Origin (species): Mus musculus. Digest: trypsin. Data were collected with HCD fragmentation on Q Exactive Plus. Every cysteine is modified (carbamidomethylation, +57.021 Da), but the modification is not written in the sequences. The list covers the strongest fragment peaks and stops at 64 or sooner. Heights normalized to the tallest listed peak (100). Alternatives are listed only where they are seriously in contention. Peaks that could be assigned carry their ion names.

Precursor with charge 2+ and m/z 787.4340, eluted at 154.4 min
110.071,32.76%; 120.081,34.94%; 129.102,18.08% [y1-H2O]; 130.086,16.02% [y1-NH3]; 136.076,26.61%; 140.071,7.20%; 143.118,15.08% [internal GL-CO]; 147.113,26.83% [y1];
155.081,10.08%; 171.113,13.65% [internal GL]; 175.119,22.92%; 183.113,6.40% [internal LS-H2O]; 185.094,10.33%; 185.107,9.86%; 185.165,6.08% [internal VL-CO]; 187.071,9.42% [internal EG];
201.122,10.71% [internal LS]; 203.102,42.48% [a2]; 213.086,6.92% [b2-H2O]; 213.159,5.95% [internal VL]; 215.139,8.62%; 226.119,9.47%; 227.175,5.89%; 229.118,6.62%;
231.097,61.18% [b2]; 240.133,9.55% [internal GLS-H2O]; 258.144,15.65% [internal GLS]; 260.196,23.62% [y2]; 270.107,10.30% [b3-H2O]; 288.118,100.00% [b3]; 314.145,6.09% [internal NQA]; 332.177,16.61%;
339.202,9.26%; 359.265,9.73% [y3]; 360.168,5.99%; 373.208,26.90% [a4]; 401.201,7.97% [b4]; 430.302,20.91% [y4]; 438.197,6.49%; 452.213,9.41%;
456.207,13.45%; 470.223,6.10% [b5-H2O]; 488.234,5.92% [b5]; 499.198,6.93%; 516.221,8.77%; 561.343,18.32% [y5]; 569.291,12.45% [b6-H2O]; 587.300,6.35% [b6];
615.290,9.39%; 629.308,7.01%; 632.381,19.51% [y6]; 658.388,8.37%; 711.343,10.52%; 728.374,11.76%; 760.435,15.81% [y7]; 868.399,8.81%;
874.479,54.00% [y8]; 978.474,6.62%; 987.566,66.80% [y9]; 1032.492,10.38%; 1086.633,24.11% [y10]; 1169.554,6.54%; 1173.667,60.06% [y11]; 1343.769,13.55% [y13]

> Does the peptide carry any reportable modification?
No modifications to list.

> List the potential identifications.
TEGLSVLNQAMAVIK (99%)

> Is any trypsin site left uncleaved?
Count: 0.

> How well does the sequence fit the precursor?
Theory gives m/z 787.4345; the error is then -0.7 ppm.

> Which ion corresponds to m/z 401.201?
m/z 401.201 = b4; the first 4 residues (TEGL), charge 1+.

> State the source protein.
Eukaryotic translation initiation factor 2 subunit 1 (Eif2s1, Q6ZWX6), residues 245 to 259.